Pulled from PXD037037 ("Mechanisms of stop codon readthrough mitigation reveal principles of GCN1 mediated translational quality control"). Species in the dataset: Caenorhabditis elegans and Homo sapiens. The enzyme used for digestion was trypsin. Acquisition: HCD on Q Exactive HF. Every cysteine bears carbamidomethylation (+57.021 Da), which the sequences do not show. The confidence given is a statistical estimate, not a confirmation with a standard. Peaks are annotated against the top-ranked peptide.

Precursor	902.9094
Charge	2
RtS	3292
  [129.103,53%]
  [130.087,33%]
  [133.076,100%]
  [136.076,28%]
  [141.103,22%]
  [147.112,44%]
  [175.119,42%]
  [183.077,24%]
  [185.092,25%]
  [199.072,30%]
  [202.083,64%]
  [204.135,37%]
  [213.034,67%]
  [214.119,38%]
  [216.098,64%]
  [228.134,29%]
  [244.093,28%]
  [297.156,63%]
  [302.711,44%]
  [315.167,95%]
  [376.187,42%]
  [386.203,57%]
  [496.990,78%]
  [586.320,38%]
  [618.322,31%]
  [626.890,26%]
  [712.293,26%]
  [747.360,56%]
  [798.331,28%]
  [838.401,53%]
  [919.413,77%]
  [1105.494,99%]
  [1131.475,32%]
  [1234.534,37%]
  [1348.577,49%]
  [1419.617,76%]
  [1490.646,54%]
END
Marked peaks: 147.112 y1, 204.135 y2, 618.322 y5, 747.360 y6, 919.413 y8, 1105.494 y9, 1234.534 y10, 1348.577 y11, 1419.617 y12, 1490.646 y13, 202.083 b2, 315.167 b3, 386.203 b4, 129.103 y1-H2O, 130.087 y1-NH3, 297.156 b3-H2O, 216.098 int. NE-CO, 244.093 int. NE
Peptide matches: {"NSLAANEWGN(+0.98)EEREGK": "98%"}
PTMs: deamidation on N10
Precursor error: +1.0 ppm
Source protein: 32 kDa beta-galactoside-binding lectin (lec-1, P36573)
Position in protein: 206-221
Organism: Caenorhabditis elegans
Measured neutral mass: 1803.804 Da